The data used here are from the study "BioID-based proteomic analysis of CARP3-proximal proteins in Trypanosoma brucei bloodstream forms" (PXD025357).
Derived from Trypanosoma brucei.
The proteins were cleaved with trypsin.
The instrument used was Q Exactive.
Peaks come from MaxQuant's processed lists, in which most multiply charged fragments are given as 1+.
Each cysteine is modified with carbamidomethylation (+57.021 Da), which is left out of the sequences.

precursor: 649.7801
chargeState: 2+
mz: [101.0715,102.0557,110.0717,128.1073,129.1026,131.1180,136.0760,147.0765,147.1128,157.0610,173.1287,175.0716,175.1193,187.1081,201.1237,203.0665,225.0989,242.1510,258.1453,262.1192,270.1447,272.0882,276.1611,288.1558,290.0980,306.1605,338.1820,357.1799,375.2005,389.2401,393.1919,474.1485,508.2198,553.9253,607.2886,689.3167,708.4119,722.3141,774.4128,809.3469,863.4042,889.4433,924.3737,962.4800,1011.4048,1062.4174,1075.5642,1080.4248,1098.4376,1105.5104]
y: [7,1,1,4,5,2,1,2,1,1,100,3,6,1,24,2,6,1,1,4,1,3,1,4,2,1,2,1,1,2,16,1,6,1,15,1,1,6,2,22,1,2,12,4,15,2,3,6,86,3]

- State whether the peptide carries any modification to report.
  No.

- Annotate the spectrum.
  y_1 +R 175.1193
y_2 +M 306.1605
y_3 +S 393.1919
y_4 +D 508.2198
y_5 +V 607.2886
y_6 +D 722.3141
y_7 +S 809.3469
y_8 +D 924.3737
y_9 +S 1011.4048
y_10 +S 1098.4376
b_2 +TV 201.1237
b_3 +S 288.1558
y_10-H2O 1080.4248
b_3-H2O 270.1447
b_4-H2O 357.1799
a_2 173.1287
internal SS-CO 147.0765
internal SS-H2O 157.0610
internal SS 175.0716
internal VS 187.1081
internal SD 203.0665
internal SSD-H2O 272.0882
internal SSD 290.0980

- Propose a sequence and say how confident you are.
  TVSSDSDVDSMR (near certain)

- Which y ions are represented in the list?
  y1, y2, y3, y4, y5, y6, y7, y8, y9 and y10.

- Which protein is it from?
  START domain-containing protein (Tb10.70.4930, Q38BX2), residues 38 to 49.

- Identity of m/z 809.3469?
  m/z 809.3469 is y_7: the last 7 residues (SDVDSMR), charge 1+.